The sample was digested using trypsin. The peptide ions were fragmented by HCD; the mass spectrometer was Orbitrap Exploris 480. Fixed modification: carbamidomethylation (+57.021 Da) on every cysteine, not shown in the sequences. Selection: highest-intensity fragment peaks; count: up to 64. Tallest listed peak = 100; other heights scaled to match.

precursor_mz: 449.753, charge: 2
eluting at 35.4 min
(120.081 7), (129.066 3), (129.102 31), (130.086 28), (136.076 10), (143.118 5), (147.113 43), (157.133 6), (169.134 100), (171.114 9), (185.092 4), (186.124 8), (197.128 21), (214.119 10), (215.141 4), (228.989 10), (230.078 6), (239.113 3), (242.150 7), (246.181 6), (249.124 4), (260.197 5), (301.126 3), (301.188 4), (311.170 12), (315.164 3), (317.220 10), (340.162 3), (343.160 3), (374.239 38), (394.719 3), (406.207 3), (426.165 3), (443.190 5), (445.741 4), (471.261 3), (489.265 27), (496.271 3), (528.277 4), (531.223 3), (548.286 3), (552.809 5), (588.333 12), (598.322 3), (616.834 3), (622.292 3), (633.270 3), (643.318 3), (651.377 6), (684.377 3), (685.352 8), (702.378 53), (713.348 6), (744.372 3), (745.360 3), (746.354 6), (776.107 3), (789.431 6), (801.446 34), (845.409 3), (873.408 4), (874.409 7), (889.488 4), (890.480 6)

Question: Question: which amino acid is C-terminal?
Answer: Lysine [K].

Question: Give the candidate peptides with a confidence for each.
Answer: PVNVDGGLK (confident, 99%)

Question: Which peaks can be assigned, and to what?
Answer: [(129.10, "y1-H2O"), (130.09, "y1-NH3"), (143.12, "GL-CO internal"), (147.11, "y1"), (169.13, "a2"), (171.11, "GL internal"), (186.12, "VN-CO internal"), (197.13, "b2"), (214.12, "VN internal"), (230.08, "DGG internal"), (260.20, "y2"), (311.17, "b3"), (317.22, "y3"), (343.16, "DGGL internal"), (374.24, "y4"), (471.26, "y5-H2O"), (489.27, "y5"), (588.33, "y6"), (685.35, "y7-NH3"), (702.38, "y7"), (801.45, "y8")]

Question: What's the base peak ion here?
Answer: m/z 169.134, ion a2, the first 2 residues (PV), charge 1+, minus CO.

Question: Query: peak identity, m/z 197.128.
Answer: m/z 197.128 is assigned as b2, that is, the first 2 residues (PV), charge 1+.